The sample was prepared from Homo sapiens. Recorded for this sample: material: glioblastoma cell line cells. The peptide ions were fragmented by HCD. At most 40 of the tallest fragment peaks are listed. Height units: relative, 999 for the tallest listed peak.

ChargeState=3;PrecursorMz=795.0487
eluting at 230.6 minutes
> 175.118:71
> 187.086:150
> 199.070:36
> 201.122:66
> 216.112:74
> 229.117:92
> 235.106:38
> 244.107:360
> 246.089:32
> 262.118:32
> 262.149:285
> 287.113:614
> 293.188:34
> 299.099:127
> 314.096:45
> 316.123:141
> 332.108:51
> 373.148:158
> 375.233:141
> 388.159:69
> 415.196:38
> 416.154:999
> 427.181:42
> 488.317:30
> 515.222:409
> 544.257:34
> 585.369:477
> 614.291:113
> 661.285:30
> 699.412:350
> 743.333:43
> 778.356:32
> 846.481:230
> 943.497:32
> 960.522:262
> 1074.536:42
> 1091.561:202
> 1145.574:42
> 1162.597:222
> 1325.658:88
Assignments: 175.118: y1, 262.149: y2, 375.233: y3, 488.317: y4, 585.369: y5, 293.188: y5++, 699.412: y6, 846.481: y7, 960.522: y8, 1091.561: y9, 1162.597: y10, 1325.658: y11, 287.113: b2, 416.154: b3, 515.222: b4, 614.291: b5, 743.333: b6, 943.497: y8-NH3, 1074.536: y9-NH3, 1145.574: y10-NH3, 388.159: a3, 201.122: internal-IS, 229.117: internal-EV, 235.106: internal-YA, 246.089: internal-MN, 262.118: internal-NF, 314.096: internal-ESD-H2O, 332.108: internal-ESD, 415.196: internal-WEV
Sequence: (carb)-GWEVVESDLYAMNFNPIISR
Reliability: 0.99
Chemical formula: C107H159N27O33S; Mass error: -3.0 ppm; Bond coverage: 16 of 19; Protein: NAD(P)H dehydrogenase [quinone] 1 (NQO1, P15559); Residues: 34-53; Precursor neutral mass: 2382.124 Da; Order not fixed by the main ion series: G1-W2, S7-L9